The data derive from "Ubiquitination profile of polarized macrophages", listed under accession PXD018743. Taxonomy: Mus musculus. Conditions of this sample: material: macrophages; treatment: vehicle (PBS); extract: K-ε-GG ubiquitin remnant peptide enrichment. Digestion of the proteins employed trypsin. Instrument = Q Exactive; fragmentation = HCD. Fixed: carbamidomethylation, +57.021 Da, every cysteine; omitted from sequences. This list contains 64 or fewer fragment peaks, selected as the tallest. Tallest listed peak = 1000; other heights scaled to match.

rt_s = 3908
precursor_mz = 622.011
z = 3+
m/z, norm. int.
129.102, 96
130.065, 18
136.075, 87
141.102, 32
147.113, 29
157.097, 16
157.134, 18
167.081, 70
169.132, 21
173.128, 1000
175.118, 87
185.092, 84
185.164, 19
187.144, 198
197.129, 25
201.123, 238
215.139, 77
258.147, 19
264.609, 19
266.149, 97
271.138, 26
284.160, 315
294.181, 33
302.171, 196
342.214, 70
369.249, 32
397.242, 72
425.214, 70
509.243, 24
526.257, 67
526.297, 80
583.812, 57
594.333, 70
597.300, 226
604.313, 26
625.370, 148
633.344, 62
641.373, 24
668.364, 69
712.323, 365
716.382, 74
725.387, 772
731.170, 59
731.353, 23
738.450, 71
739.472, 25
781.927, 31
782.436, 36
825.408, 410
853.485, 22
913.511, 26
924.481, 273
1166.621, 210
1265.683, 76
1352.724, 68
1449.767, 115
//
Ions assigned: 136.075 immonium Y, 157.097 internal PS-CO, 167.081 internal PS-H2O, 173.128 a2, 175.118 y1, 185.092 internal PS, 187.144 internal IT-CO, 197.129 internal IT-H2O, 201.123 b2, 215.139 internal IT, 284.160 b3-H2O, 302.171 b3, 342.214 internal VK[GG], 397.242 b4-H2O, 425.214 y3, 526.257 y4, 526.297 internal PSVK[GG], 583.812 y9++, 597.300 y5, 625.370 internal PSVK[GG]V, 633.344 y10++, 712.323 y6, 716.382 y12-H2O++, 725.387 y12++, 738.450 internal PSVK[GG]VL, 781.927 y13++, 825.408 y7, 924.481 y8, 1166.621 y9, 1265.683 y10, 1352.724 y11, 1449.767 y12
Peptide: SITLPSVK[GG]VLDATSYR (0.99)
Bond coverage: 13 of 15
From protein: Sialoadhesin (Siglec1, Q62230)
Taxon: Mus musculus